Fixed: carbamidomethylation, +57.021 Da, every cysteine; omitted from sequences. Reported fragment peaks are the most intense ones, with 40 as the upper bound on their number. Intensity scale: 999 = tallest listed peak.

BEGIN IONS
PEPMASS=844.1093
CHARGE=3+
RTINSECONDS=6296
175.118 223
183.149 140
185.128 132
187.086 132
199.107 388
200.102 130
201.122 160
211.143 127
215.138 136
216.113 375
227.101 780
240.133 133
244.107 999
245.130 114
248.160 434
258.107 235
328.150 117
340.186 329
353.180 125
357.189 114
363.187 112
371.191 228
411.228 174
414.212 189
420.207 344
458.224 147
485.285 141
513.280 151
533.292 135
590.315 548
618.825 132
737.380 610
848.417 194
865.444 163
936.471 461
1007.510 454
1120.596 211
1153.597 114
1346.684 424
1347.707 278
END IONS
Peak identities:
248.160,y(2)
363.187,y(3)
420.207,y(4)
533.292,y(5)
590.315,y(6)
737.380,y(7)
865.444,y(8)
936.471,y(9)
1007.510,y(10)
1120.596,y(11)
1346.684,y(13)
244.107,b(2)
357.189,b(3)
414.212,b(4)
513.280,b(5)
848.417,y(8)-NH3
216.113,a(2)
485.285,a(5)
185.128,int LA
199.107,int TP
200.102,int AQ
201.122,int SI
215.138,int LT
227.101,int PE
258.107,int QE
328.150,int TPE
340.186,int PEL
353.180,int IQE-H2O
371.191,int IQE
458.224,int SIQE
Interpretation: GWLGVSIQELTPELAAQFGLGDTK [very strong, 99%]
Calculated monoisotopic mass: 2529.3115 Da; Matched intensity: 85%; Backbone bonds with an ion: 15 of 23; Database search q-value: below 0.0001; Source protein: Putative periplasmic serine endoprotease DegP-like (NITMOv2_3472, A0A0K2GG75); Protein positions: 306-329; Observed mass: 2529.306 Da; Stretches of unproven order: G1-W2, S6-T11, P12-E13, T23-K24

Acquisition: This sample is of Nitrospira moscoviensis origin. Conditions of this sample: run type: fraction series; strain: M-1; genome: NZ_CP011801.1; material: cells; medium: NOB mineral salts medium with nitrite; setting: membrane bioreactor, steady state; extract: soluble protein fraction, high pH reversed-phase fractionated; fraction: high pH fraction 8. The protease used was trypsin. Analysis was carried out on Q Exactive.